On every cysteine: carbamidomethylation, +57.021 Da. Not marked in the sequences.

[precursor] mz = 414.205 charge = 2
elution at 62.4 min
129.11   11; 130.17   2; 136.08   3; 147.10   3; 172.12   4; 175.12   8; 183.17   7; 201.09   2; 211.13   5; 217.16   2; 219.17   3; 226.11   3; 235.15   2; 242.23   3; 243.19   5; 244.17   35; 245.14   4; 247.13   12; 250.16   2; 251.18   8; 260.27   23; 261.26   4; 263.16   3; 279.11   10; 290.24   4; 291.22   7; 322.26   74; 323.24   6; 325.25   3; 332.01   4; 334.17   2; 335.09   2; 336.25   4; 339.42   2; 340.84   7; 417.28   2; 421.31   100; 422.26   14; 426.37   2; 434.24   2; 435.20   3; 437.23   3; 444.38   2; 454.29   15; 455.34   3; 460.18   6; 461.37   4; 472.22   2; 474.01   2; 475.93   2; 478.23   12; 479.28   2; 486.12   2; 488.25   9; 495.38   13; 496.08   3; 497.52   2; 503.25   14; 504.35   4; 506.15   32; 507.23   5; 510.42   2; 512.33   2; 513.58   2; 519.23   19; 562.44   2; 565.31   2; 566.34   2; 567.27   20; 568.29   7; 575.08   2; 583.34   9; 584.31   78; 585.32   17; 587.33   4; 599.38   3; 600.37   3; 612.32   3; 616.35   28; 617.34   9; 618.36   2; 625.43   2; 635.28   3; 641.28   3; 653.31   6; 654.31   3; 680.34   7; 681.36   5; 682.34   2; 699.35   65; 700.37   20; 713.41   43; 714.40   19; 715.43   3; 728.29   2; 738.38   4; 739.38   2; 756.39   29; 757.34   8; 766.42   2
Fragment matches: 175.12 = y1, 322.26 = y2, 421.31 = y3, 584.31 = y4, 699.35 = y5, 756.39 = y6, 129.11 = b2, 244.17 = b3, 506.15 = b5, 653.31 = b6, 567.27 = y4-NH3, 738.38 = y6-H2O, 226.11 = b3-H2O, 488.25 = b5-H2O, 635.28 = b6-H2O, 478.23 = a5, 136.08 = Y immonium, 422.26 = y3 iso1, 507.23 = b5 iso1, 568.29 = y4-NH3 iso1, 585.32 = y4 iso1, 654.31 = b6 iso1, 700.37 = y5 iso1, 757.34 = y6 iso1
What it could be:
1. AGDYVFR (prob. 99%)
Chemical formula: C38H54N10O11; Monoisotopic mass: 826.3974 Da; Matched intensity: 58%; Source protein: Ethanolamine utilization protein EutJ (B9G79_02545, A0A1Z3N4X3); Position in protein: 132-138; Protein's organism: Bdellovibrio bacteriovorus; Stretches of unproven order: none

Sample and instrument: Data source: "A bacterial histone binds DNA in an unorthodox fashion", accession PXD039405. Experimental condition: organism: Bdellovibrio bacteriovorus; material: cells; extract: sucrose gradient top fraction (soluble cytosolic proteins); method: LTQ Orbitrap Velos, CID, 120 min stepped gradient. Peptides were produced with trypsin as the protease. The fragments were produced by CID. MS2 resolution: low (0.5 m/z tolerance).